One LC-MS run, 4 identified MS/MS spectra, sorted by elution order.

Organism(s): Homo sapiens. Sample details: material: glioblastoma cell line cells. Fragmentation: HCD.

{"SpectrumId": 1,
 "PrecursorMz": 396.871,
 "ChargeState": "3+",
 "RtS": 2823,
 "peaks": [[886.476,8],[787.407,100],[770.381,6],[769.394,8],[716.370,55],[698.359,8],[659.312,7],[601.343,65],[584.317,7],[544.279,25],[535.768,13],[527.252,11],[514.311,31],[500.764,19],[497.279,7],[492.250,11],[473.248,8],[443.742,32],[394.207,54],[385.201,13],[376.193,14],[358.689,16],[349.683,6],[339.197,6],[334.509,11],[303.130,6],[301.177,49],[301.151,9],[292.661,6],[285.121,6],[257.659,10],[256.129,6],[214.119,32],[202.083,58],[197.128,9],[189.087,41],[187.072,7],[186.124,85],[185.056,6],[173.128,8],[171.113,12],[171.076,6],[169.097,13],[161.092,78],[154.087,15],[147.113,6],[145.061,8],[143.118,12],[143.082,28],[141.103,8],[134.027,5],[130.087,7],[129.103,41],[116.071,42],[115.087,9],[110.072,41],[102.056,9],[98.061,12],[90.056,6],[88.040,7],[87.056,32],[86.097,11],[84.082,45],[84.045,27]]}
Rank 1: TSNVADSPRNK (near certain)
Modified residues: none
Calculated mass: 1187.5895 Da
Protein's organism: Homo sapiens
Interpreted peaks:
84.082  imm(K-NH3)
87.056  imm(N)
88.040  imm(D)
129.103  y1-H2O
130.087  y1-NH3
143.118  int VA-CO
147.113  y1
161.092  a2
171.076  b2-H2O
171.113  int VA
186.124  int NV-CO
187.072  int AD
189.087  b2
202.083  int SN
214.119  int NV
257.659  y4^2+
285.121  b3-H2O
292.661  y5-NH3^2+
301.151  int SNV
301.177  y5^2+
303.130  b3
349.683  y6-H2O^2+
358.689  y6^2+
385.201  y7-H2O^2+
394.207  y7^2+
443.742  y8^2+
492.250  y9-NH3^2+
497.279  y4-NH3
500.764  y9^2+
514.311  y4
535.768  y10-NH3^2+
544.279  y10^2+
584.317  y5-NH3
601.343  y5
698.359  y6-H2O
716.370  y6
769.394  y7-H2O
770.381  y7-NH3
787.407  y7
886.476  y8

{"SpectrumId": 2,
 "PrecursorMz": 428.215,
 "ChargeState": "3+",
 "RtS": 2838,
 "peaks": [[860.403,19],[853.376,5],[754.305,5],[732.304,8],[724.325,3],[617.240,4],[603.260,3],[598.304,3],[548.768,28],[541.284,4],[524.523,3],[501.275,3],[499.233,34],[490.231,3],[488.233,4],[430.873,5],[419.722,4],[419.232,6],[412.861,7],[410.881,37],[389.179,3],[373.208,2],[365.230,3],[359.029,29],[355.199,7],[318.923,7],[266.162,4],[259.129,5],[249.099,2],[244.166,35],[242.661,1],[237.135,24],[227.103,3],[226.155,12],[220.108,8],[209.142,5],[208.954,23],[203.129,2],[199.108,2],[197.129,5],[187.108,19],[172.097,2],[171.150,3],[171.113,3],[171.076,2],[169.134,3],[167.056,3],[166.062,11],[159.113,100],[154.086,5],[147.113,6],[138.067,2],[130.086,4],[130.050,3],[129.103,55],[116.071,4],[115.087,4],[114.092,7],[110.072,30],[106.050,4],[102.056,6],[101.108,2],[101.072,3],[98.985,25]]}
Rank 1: SVVHKEDDEPK (near certain)
Modified residues: none
Calculated mass: 1281.6201 Da
Protein's organism: Homo sapiens
Interpreted peaks:
101.108  imm(K)
102.056  imm(E)
110.072  imm(H)
129.103  y1-H2O
130.086  y1-NH3
147.113  y1
159.113  a2
187.108  b2
199.108  int EP-CO
209.142  int VH-CO
226.155  y2-H2O
227.103  int EP
237.135  int VH
244.166  y2
266.162  int HK
355.199  y3-H2O
365.230  int VHK
373.208  y3
488.233  y4
490.231  y8-H2O^2+
499.233  y8^2+
548.768  y9^2+
598.304  y10^2+
603.260  y5
732.304  y6
860.403  y7

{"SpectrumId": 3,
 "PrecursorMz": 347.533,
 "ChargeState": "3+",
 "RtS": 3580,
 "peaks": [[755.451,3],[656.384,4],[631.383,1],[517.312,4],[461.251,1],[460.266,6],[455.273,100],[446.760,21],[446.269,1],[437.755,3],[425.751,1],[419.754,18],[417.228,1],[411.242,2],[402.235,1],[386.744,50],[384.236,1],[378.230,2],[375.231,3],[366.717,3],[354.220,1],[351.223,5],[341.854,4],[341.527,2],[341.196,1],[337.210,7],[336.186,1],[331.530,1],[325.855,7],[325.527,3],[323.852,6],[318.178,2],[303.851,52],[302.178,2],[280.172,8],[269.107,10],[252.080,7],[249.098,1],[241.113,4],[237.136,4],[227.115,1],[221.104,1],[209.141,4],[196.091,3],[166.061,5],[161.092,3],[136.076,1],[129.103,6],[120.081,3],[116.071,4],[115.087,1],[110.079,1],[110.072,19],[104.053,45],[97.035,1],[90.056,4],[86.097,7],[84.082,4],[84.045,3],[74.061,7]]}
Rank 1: MHVRSLRAA (near certain)
Modified residues: none
Calculated mass: 1039.5709 Da
Protein's organism: Homo sapiens
Interpreted peaks:
86.097  imm(L/I)
90.056  y1
104.053  imm(M)
110.072  imm(H)
161.092  y2
209.141  int HV-CO
237.136  int HV
241.113  a2
269.107  b2
303.851  y8^3+
337.210  y6^2+
341.527  precursor-H2O^3+
341.854  precursor-NH3^3+
378.230  y7-NH3^2+
386.744  y7^2+
446.269  y8-H2O^2+
446.760  y8-NH3^2+
455.273  y8^2+
517.312  y5
656.384  y6-NH3
755.451  y7-NH3

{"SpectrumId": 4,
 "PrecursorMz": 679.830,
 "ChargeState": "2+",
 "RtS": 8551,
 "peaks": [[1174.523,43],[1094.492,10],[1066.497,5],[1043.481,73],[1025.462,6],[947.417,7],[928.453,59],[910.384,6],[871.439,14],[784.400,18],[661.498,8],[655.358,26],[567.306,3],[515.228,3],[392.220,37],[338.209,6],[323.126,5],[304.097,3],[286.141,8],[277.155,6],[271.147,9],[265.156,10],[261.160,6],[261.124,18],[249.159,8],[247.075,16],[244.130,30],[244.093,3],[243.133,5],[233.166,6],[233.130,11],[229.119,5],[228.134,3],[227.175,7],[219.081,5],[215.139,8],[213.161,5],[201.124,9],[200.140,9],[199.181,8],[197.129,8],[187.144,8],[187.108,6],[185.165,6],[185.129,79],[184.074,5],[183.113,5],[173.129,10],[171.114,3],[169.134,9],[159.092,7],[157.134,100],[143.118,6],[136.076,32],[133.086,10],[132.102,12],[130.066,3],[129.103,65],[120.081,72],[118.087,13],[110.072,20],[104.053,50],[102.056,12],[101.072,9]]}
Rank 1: ALMN[Deamidated]GSESRFFV (near certain)
Modified residues: deamidation on N4
Calculated mass: 1357.6336 Da
Protein's organism: Homo sapiens
Interpreted peaks:
102.056  imm(E)
104.053  imm(M)
118.087  y1
120.081  imm(F)
157.134  a2
185.129  b2
219.081  int MN[Deamidated]-CO
247.075  int MN[Deamidated]
265.156  y2
304.097  int MN[Deamidated]G
655.358  y5
784.400  y6
871.439  y7
928.453  y8
1025.462  y9-H2O
1043.481  y9
1066.497  a10
1094.492  b10
1174.523  y10